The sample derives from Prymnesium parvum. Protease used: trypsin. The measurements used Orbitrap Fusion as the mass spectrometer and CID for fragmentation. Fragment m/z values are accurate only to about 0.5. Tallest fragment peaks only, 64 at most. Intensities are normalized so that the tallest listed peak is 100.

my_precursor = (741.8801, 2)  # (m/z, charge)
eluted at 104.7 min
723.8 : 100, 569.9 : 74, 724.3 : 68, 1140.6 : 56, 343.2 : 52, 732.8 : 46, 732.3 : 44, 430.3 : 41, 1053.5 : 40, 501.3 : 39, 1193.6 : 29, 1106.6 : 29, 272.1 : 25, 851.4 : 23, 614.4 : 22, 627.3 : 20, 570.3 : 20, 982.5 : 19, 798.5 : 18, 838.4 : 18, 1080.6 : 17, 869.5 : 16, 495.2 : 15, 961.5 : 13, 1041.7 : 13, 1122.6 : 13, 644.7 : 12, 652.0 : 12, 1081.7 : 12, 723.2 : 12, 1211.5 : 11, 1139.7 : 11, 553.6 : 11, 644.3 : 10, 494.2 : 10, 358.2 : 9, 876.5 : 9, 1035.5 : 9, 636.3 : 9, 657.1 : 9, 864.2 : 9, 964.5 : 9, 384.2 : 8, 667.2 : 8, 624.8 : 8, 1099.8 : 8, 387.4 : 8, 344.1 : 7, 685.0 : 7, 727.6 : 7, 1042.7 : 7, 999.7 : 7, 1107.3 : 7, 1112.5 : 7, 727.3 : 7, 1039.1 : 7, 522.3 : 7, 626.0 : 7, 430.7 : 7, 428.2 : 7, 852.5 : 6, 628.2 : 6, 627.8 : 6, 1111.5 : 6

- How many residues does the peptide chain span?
  Its length is 14 residues.

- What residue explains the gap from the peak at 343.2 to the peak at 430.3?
  For a gap of 87.1, the match is serine (S), with residue mass 87.0.

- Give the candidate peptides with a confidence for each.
  #1 SFTDAYALLASAPR, probability 0.99

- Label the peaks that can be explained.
  272.1 = y2, 343.2 = y3, 430.3 = y4, 494.2 = a5, 501.3 = y5, 522.3 = b5, 614.4 = y6, 624.8 = y12^2, 667.2 = b6-H2O, 732.8 = precursor-H2O^2, 798.5 = y8, 851.4 = b8-H2O, 852.5 = b8-H2O+i, 869.5 = b8, 961.5 = y9, 964.5 = b9-H2O, 982.5 = b9, 1035.5 = b10-H2O, 1053.5 = b10, 1112.5 = a11, 1122.6 = b11-H2O, 1140.6 = b11, 1193.6 = b12-H2O, 1211.5 = b12

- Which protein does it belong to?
  Regulator of microtubule dynamics protein 1 (AB1Y20_005479, A0AB34J655), residues 231 to 244.

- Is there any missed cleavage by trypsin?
  No missed sites.

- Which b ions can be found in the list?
  b5, b8, b9, b10, b11 and b12.